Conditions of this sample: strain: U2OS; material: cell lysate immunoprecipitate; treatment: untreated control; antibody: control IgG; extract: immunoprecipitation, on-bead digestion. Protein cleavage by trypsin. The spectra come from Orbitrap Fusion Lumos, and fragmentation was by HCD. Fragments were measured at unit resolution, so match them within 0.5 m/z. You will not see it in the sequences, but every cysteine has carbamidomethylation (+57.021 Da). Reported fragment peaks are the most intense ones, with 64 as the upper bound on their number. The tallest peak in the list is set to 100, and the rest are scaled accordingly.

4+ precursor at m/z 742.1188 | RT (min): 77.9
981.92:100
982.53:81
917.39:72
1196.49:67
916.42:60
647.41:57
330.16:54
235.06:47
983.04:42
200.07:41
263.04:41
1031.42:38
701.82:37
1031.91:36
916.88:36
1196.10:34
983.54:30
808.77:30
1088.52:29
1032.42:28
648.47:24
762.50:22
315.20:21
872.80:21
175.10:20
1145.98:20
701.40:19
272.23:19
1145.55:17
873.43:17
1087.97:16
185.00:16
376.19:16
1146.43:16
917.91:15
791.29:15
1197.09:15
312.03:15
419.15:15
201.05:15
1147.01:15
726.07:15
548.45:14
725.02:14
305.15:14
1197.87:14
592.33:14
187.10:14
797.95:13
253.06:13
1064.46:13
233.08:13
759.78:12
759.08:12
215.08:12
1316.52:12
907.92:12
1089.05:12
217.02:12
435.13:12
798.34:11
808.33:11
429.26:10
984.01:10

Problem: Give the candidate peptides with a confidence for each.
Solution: AKDFLTDLVMSEVDRCGEHDVLIFR [99%]

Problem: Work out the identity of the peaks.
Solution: 175.10 = y1, 200.07 = b2, 305.15 = y2-17, 315.20 = b3, 435.13 = y3, 548.45 = y4, 647.41 = y5, 648.47 = y5 iso1, 701.82 = y11(2+), 759.08 = y12(2+), 762.50 = y6, 791.29 = b7, 797.95 = y20(3+), 808.77 = y13(2+), 872.80 = y14(2+), 916.42 = y15(2+), 981.92 = y16(2+), 1031.42 = y17(2+), 1088.52 = y18(2+), 1145.98 = y19(2+), 1196.49 = y20(2+)